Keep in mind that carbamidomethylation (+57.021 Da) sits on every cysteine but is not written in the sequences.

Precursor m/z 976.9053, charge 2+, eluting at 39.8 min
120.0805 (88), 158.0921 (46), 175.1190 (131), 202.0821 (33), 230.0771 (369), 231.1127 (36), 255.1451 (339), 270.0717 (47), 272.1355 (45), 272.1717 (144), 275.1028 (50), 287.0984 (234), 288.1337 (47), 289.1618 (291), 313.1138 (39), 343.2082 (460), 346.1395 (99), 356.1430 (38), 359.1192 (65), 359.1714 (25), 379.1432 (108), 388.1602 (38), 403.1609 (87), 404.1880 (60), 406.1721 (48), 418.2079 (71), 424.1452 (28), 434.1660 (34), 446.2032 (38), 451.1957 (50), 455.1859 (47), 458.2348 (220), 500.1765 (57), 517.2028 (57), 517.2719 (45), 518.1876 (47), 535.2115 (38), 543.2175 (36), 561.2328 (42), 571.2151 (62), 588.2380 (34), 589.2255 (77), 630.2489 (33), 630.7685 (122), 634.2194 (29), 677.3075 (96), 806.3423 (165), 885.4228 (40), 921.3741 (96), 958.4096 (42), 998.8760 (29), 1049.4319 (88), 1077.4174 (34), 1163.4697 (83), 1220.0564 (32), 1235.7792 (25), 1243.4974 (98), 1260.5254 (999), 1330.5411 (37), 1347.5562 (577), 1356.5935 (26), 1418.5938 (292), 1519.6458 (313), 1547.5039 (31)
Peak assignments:
* 175.1190 = y1
* 289.1618 = y2
* 404.1880 = y3
* 517.2719 = y4
* 677.3075 = y5
* 806.3423 = y6
* 921.3741 = y7
* 1049.4319 = y8
* 1163.4697 = y9
* 1260.5254 = y10
* 630.7685 = y10^2
* 1347.5562 = y11
* 1418.5938 = y12
* 1519.6458 = y13
* 230.0771 = b2
* 287.0984 = b3
* 434.1660 = b4
* 535.2115 = b5
* 158.0921 = y1-NH3
* 272.1355 = y2-NH3
* 1243.4974 = y10-NH3
* 1330.5411 = y11-NH3
* 270.0717 = b3-NH3
* 517.2028 = b5-H2O
* 518.1876 = b5-NH3
* 588.2380 = b6-H2O
* 589.2255 = b6-NH3
* 202.0821 = a2
* 406.1721 = a4
* 403.1609 = int. ECL
* 455.1859 = int. PNQD
* 120.0805 = immonium F
Interpretation: NDGFTASPNQDECLDNR
Match confidence: 99%
Elemental formula: C77H117N25O33S; Mass error: -0.3 ppm; Protein: Fibrillin-1 (FBN1, P35555); Stretches of unproven order: N1-D2

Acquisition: Organism of origin: Homo sapiens. Sample details: clinical group: histologically normal; time: adult; material: colon; extract: basic reversed-phase peptide fractionation; method: basic reversed-phase fractionation, LTQ Orbitrap Elite; fraction: 13. Peptides were fragmented with HCD.